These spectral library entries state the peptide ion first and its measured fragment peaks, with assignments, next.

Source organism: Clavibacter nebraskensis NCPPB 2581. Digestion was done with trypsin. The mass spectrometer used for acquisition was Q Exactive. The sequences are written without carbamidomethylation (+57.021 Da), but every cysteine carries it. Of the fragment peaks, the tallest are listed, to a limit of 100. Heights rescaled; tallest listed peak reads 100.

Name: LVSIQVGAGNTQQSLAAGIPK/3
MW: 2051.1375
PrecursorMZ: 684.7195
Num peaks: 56
147.112 2 y1
171.113 1 GI internal
173.092 1
173.128 5 SI-CO internal
185.165 11 a2
201.123 3 SI internal
210.025 3
213.160 10 b2
216.098 2 NT internal
226.155 4 y2-H2O
228.134 1 QV internal
230.114 2 TQ internal
233.165 1
242.151 2 IQ internal
244.165 50 y2
245.096 1
254.148 2 SLA-H2O internal
272.162 2 SLA internal
274.186 3
282.181 10 b3-H2O
285.193 2
296.197 2
300.131 3 GAGN internal
300.192 12 b3
311.171 8 SIQ-H2O internal
329.182 15 SIQ internal
337.149 2
341.219 3 IQV internal
355.070 4
357.250 5 y3
382.209 11
386.947 3
395.265 11 b4-H2O
400.217 4 QSLA internal
414.273 12 y4
428.250 4 VSIQ internal
457.204 14
457.264 4
485.309 34 y5
492.290 6
523.327 9 b5-H2O
527.765 29
530.234 5
537.272 7
541.337 13 b5
556.344 30 y6
669.430 27 y7
688.339 11
703.295 11
756.466 92 y8
801.420 44
867.497 36 y9-NH3
884.521 100 y9
912.524 16
987.506 80
995.540 42 y10-NH3
Confidence in the match: 0.99